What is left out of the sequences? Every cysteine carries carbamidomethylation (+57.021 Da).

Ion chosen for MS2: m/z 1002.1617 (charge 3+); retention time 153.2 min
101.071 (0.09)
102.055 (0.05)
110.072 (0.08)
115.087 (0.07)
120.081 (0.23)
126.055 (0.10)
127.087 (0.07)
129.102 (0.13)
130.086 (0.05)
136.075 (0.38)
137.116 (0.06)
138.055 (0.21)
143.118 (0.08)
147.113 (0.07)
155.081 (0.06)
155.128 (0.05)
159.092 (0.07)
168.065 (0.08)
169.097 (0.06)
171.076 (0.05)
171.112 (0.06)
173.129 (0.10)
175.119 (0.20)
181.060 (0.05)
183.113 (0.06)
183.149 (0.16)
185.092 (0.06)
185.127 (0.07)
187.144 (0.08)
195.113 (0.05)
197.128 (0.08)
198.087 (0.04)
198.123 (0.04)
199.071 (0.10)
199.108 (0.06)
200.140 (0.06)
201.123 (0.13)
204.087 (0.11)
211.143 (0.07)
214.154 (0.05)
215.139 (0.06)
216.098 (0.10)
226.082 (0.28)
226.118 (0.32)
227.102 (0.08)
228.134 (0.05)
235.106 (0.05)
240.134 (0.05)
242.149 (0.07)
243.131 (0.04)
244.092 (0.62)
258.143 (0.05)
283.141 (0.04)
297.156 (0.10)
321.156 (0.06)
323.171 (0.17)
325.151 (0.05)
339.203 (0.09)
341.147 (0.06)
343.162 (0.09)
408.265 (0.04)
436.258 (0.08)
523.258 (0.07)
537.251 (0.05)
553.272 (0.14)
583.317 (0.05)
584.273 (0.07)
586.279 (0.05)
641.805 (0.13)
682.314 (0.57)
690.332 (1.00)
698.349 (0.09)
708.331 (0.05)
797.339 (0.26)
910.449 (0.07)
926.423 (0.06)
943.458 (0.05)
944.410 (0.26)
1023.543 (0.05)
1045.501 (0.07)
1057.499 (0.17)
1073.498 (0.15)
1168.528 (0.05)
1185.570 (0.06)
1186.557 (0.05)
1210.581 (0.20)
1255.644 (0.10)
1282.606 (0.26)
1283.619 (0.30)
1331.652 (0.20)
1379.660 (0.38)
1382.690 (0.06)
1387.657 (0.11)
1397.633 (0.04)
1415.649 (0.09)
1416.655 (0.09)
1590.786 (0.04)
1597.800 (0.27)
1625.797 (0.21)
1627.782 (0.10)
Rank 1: ENVPENSRPATGYPLPPQIFN[Deamidated]ESQYR (prob. 99%)
Modifications: deamidation on N21 | Theoretical neutral mass: 3003.4363 Da | Precursor mass error: +9.0 ppm | Explained intensity: 69% | Cleavages seen: 13 of 25 | Precursor neutral mass: 3003.463 Da
Annotation:
mz,ion
101.07,imm Q
102.06,a1
120.08,imm F
136.08,imm Y
169.10,int. PA
175.12,y1
183.15,int. PL-CO
195.11,int. PP
197.13,int. VP
198.12,int. PQ-CO
199.11,int. PE-CO
211.14,int. PL
214.15,int. QI-CO
216.10,a2
226.08,b2-H2O
226.12,int. PQ
227.10,int. PE
242.15,int. QI
244.09,b2
321.16,y2-NH3
323.17,int. PPQ
325.15,b3-H2O
339.20,int. PQI
341.15,int. PEN
343.16,b3
436.26,int. LPPQ
553.27,y4
584.27,y9-H2O(2+)
641.81,y10(2+)
682.31,y5
690.33,y11(2+)
698.35,int. PPQIFN[Deamidated]
708.33,b13(2+)
797.34,y6
910.45,b17(2+)
926.42,b8
944.41,y7
1057.50,y8
1168.53,y9-NH3
1282.61,y10
1283.62,y10 M+1
1331.65,y23(2+)
1379.66,y11
1387.66,a13
1397.63,b13-H2O
1415.65,b13
1416.66,b13 M+1
1597.80,a15
1625.80,b15

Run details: The biological source of the sample is Homo sapiens. Sample details: material: breast tumour tissue (FFPE) spiked with super-SILAC mix. Cleavage enzyme: trypsin. Fragmentation technique: HCD.